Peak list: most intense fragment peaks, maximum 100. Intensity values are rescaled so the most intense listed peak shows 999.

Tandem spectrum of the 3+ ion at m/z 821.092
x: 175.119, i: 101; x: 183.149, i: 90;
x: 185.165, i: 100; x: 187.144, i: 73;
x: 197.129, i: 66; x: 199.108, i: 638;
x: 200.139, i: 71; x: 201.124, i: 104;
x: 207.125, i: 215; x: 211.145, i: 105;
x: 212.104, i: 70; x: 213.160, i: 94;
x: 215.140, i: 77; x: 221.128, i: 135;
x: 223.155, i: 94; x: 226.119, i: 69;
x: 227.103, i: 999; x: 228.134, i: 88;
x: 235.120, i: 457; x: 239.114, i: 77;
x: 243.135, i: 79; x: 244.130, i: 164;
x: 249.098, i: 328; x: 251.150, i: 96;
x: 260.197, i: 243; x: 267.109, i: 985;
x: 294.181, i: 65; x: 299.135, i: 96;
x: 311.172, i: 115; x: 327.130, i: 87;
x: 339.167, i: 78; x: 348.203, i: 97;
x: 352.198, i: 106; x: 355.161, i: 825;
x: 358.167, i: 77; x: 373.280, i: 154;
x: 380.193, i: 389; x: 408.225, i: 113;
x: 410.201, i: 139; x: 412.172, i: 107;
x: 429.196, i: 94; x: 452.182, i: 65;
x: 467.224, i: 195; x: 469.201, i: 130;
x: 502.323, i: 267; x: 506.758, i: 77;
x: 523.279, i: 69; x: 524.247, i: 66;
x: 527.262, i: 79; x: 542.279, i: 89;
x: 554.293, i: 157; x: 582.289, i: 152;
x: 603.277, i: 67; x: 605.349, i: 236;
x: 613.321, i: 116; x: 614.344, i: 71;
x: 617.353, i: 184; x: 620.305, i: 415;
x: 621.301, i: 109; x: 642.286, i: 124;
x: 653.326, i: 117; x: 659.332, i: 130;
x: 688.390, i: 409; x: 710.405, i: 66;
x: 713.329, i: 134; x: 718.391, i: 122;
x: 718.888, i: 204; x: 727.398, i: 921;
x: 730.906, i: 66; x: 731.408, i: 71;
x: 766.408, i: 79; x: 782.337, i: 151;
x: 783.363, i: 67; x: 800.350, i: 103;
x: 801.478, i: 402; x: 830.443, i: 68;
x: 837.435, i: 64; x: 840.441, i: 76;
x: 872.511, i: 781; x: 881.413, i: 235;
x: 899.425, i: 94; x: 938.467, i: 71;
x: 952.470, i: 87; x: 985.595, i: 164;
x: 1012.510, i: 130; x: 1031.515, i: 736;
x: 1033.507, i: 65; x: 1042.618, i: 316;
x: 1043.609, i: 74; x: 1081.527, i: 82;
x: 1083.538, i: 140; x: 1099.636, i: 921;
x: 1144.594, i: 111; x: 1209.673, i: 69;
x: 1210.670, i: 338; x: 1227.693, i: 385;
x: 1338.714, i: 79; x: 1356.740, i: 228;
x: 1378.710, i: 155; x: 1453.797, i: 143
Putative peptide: (+42.01)-SHIFDASVLAPHIPSNLPDNFK, probability 0.99
Modified residues: acetylation on the N-terminus | Formula: C113H169N29O33 | Calculated monoisotopic mass: 2460.2438 Da | Bonds covered: 14 of 21 | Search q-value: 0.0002 | Protein: Glucosamine 6-phosphate N-acetyltransferase (gna-1, Q17427) | Position in protein: 2-23 | Organism: Caenorhabditis elegans | Observed mass: 2460.254 Da
Annotated peaks: 239.114 -> a2, 249.098 -> b2-H2O, 267.109 -> b2, 294.181 -> y2, 299.135 -> int. PSN, 327.130 -> int. PDN, 348.203 -> int. PHI, 352.198 -> a3, 380.193 -> b3, 408.225 -> y3, 506.758 -> b9²⁺, 527.262 -> b4, 542.279 -> b10²⁺, 603.277 -> y5-NH3, 620.305 -> y5, 642.286 -> b5, 659.332 -> b12²⁺, 713.329 -> b6, 782.337 -> b7-H2O, 800.350 -> b7, 881.413 -> b8-H2O, 899.425 -> b8, 1012.510 -> b9, 1031.515 -> y9, 1083.538 -> b10, 1144.594 -> y10, 1378.710 -> y12

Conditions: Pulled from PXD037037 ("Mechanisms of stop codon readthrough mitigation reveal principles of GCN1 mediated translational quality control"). The study's record names Caenorhabditis elegans and Homo sapiens. The peptides come from proteins digested with trypsin. The instrument was Q Exactive HF, and the fragmentation method was HCD.